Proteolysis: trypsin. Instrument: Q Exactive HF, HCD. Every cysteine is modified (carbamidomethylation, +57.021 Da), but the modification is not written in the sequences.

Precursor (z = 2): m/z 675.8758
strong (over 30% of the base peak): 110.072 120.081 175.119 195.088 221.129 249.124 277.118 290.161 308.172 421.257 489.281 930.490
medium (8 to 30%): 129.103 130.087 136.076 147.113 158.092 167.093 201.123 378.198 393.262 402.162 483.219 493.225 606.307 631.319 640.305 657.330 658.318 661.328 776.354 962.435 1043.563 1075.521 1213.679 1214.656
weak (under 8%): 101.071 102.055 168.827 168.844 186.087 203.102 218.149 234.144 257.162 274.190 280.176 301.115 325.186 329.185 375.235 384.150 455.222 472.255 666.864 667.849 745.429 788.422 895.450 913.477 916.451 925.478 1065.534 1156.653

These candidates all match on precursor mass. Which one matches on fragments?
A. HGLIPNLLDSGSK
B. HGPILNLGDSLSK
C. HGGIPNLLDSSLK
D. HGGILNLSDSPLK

Choice A (HGLIPNLLDSGSK). Matched b and y fragment ions: 13 for A, 7 for B, 4 for C and 4 for D.

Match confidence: 99%
Ion assignments: 110.072 is immonium H; 129.103 is y1-H2O; 130.087 is y1-NH3; 147.113 is y1; 167.093 is a2; 195.088 is b2; 234.144 is y2; 280.176 is a3; 290.161 is b3-H2O; 308.172 is b3; 325.186 is int IPN; 378.198 is y4; 393.262 is a4; 421.257 is b4; 493.225 is y5; 606.307 is y6; 666.864 is parent-H2O^2+; 745.429 is b7; 930.490 is y9; 1043.563 is y10; 1156.653 is y11; 1213.679 is y12